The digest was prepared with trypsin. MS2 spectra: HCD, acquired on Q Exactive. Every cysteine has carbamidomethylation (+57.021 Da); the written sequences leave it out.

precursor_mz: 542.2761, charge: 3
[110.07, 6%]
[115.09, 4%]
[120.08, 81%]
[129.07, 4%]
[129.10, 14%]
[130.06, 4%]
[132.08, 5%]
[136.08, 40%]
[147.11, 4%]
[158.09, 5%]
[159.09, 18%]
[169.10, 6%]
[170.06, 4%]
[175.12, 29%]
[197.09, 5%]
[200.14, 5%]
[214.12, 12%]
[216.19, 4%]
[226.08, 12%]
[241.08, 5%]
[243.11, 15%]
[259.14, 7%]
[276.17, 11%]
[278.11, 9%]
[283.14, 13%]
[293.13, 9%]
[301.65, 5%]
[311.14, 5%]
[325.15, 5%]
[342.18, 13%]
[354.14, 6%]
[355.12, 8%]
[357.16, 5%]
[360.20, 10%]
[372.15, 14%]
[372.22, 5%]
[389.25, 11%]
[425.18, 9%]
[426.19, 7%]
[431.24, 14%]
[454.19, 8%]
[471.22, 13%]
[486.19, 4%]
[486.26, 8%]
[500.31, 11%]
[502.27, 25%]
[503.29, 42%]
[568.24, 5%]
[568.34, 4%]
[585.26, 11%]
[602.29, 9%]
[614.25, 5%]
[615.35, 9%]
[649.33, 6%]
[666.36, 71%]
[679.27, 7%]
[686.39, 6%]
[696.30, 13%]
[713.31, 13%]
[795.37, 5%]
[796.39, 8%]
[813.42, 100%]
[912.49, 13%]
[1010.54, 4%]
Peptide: VNQENQVFYNLTR
Chance of being right: 99%
Modified residues: none
Theoretical neutral mass: 1623.8005 Da
Share of listed intensity explained: 72%
Cleavages seen: 11 of 12
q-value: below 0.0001
Residues the ladder does not order: V1-N2
Peak identities:
813.42 → y6
120.08 → Imm-F
666.36 → y5
503.29 → y4
136.08 → Imm-Y
175.12 → y1
243.11 → internal NQ
372.15 → internal NQE
696.30 → b6-NH3
283.14 → internal FY-CO
342.18 → b3
912.49 → y7
713.31 → b6
471.22 → b4
214.12 → b2
585.26 → b5
389.25 → y3
276.17 → y2
425.18 → internal FYN
278.11 → internal YN
796.39 → y6-NH3
486.26 → y4-NH3
454.19 → b4-NH3
259.14 → y2-NH3
649.33 → y5-NH3
158.09 → y1-NH3
325.15 → b3-NH3
372.22 → y3-NH3
311.14 → internal FY
795.37 → b7-NH3
568.24 → b5-NH3
197.09 → b2-NH3
486.19 → internal NQEN